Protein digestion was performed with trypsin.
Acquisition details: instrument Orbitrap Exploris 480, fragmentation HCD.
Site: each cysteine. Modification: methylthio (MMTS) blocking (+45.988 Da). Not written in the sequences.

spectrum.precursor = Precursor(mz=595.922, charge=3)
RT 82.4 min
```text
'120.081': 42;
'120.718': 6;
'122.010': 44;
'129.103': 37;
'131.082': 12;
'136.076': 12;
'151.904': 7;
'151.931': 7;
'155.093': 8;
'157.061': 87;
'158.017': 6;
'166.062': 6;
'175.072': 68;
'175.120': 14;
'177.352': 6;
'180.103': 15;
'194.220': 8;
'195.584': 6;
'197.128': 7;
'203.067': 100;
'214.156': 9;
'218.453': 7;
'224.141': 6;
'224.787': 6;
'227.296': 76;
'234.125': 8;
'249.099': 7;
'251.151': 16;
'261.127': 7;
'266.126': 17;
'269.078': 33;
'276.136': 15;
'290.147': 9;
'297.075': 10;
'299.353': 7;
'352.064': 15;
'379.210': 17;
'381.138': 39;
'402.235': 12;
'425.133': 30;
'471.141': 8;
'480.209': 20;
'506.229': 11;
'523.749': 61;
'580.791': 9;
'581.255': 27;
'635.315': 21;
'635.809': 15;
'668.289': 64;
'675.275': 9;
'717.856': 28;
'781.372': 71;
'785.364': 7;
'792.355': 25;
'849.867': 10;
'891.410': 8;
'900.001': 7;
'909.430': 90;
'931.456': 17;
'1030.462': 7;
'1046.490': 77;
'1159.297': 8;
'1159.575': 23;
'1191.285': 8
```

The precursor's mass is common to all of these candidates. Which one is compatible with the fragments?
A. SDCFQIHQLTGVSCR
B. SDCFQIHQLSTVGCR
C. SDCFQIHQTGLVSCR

B, sequence SDCFQIHQLSTVGCR.

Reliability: 99%
Marked peaks: imm F 120.081, a2 175.072, y1 175.120, b2 203.067, int. IH 251.151, int. HQ 266.126, int. CF-CO 269.078, int. FQ 276.136, int. CF 297.075, b3 352.064, int. QIH 379.210, y3 381.138, int. CFQ 425.133, y4 480.209, y9 2+ 523.749, y5 581.255, y11-H2O 2+ 635.315, y11-NH3 2+ 635.809, y6 668.289, y12 2+ 717.856, y7 781.372, y13 2+ 792.355, y14 2+ 849.867, y8 909.430, y9 1046.490, y10 1159.575